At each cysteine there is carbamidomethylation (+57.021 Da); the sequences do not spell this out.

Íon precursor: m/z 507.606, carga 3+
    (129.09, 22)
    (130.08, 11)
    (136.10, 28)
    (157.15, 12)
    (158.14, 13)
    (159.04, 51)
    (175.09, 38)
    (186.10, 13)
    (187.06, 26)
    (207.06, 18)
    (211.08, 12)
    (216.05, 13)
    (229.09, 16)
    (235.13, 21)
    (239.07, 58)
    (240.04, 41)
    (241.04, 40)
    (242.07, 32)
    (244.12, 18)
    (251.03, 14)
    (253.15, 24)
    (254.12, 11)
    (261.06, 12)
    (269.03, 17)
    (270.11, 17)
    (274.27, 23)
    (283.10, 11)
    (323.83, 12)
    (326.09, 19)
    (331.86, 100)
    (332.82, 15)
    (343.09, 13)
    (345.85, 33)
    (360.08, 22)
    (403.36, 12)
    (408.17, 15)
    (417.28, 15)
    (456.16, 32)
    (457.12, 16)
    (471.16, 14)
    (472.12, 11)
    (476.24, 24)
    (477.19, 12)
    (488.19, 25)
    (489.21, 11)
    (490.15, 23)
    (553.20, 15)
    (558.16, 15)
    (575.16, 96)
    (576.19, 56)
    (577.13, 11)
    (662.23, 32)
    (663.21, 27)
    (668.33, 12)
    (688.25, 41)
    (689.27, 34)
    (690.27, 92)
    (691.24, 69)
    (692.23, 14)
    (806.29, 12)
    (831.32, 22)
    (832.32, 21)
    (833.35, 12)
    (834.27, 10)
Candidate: DALRPHE(me)LSQGQR
Match confidence: probable, 90%
Modifications: methylation on E7 | Monoisotopic mass: 1519.7855 Da | Explained intensity: 35% | Bonds covered: 9 of 12 | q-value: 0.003 | From protein: Uncharacterized protein ORF127 (ORF127, F1D1F0) | Residues: 48-60
Peak labels: 159.04: a2, 175.09: y1, 187.06: b2, 343.09: y3-NH3, 345.85: b6++, 360.08: y3, 417.28: b7++, 456.16: b4, 471.16: y4-NH3, 488.19: y4, 489.21: y4 isotope, 553.20: b5, 558.16: y5-NH3, 575.16: y5, 668.33: y11++, 688.25: y6, 690.27: b6, 831.32: y7

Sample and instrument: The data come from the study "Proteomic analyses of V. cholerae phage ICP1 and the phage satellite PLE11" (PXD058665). Species listed for the study: Vibrio cholerae O1 biovar El Tor str. N16961 and Vibrio phage ICP1_2006_E. Sample conditions: strain: ICP1_2006_Dha_E deltaCRISPR deltacas2-3; material: purified ICP1 virions; genotype: PLE-negative host; treatment: infection with ICP1_2006_Dha_E deltaCRISPR deltacas2-3 at MOI 2.5. The protease used was trypsin. For these measurements the instrument was Orbitrap Fusion Lumos and fragmentation was done by HCD. Fragment m/z values are accurate only to about 0.5.